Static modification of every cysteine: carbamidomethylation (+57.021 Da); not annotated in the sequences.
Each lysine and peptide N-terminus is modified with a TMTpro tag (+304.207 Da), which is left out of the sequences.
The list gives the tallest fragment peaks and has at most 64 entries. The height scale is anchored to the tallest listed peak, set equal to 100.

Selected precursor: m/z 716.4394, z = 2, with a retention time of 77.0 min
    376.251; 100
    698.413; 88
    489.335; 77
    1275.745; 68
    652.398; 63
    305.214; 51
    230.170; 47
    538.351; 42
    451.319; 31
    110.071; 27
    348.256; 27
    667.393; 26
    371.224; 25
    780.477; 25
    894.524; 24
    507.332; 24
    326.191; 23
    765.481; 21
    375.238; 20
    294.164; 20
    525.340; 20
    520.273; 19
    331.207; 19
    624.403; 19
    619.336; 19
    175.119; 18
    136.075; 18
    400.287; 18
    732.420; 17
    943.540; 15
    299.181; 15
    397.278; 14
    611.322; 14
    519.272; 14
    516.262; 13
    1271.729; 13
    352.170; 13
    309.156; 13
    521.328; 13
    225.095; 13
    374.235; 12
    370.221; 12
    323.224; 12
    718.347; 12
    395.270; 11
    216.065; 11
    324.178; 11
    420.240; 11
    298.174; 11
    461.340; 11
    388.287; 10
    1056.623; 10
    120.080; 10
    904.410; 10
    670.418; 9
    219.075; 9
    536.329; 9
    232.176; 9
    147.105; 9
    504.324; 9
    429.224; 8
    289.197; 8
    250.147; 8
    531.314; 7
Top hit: ALYLESK, probability 0.95
Modified residues: only the fixed ones
Calculated mass: 1430.8630 Da
Intensity explained: 41%
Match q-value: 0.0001
Neutral mass: 1430.864 Da
Order not shown by the fragments: none
Annotated peaks:
Imm-Y: 136.075
intact tag: 305.214
a1: 348.256
b1: 376.251
y1: 451.319
a2: 461.340
b2: 489.335
y2-NH3: 521.328
y2: 538.351
a3: 624.403
b3: 652.398
y3: 667.393
b4: 765.481
y4: 780.477
b5: 894.524
y5: 943.540
y6: 1056.623

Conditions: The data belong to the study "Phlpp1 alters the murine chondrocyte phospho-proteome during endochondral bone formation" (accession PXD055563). Taxon: Mus musculus. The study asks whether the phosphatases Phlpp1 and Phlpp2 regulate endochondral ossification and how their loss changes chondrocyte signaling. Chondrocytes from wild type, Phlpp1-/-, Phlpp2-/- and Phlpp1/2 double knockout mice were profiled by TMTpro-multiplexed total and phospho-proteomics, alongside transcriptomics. Experimental condition: material: chondrocytes; extract: total protein (unenriched); fraction: 12. Proteins were proteolysed with trypsin. Acquisition instrument: Orbitrap Fusion Lumos.